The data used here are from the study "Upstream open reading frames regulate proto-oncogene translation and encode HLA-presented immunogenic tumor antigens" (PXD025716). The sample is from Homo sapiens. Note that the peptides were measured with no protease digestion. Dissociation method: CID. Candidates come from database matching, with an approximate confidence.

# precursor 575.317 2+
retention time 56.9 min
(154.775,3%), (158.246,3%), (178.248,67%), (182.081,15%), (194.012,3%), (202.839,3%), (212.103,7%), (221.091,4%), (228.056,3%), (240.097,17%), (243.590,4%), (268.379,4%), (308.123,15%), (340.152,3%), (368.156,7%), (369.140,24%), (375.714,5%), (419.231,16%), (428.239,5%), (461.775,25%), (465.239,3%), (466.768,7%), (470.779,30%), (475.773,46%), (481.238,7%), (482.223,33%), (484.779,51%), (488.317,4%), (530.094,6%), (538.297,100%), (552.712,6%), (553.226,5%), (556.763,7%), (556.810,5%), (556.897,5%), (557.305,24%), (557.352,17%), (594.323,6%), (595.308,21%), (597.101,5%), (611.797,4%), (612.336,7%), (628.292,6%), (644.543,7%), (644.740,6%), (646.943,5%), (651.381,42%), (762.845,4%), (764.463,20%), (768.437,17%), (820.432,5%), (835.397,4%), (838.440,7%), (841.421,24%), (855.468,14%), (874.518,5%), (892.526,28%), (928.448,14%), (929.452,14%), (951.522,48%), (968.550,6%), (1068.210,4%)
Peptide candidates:
1. QEQLIRSLY | 99%
Modifications: none | Formula: C51H84N14O16 | Calculated monoisotopic mass: 1148.6190 Da | Intensity explained: 60% | Bond coverage: 7 of 8 | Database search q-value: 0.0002 | Organism: Homo sapiens | Neutral mass: 1148.619 Da | Order not fixed by the main ion series: Q1-E2
Explained peaks: 182.081 [y1], 538.297 [y4], 651.381 [y5], 764.463 [y6], 892.526 [y7], 612.336 [b5], 768.437 [b6], 855.468 [b7], 428.239 [b7^2+], 968.550 [b8], 484.779 [b8^2+], 874.518 [y7-18], 240.097 [b2-18], 368.156 [b3-18], 369.140 [b3-17], 481.238 [b4-18], 482.223 [b4-17], 594.323 [b5-18], 595.308 [b5-17], 375.714 [b6-18^2+], 838.440 [b7-17], 419.231 [b7-18^2+], 951.522 [b8-17], 475.773 [b8-18^2+]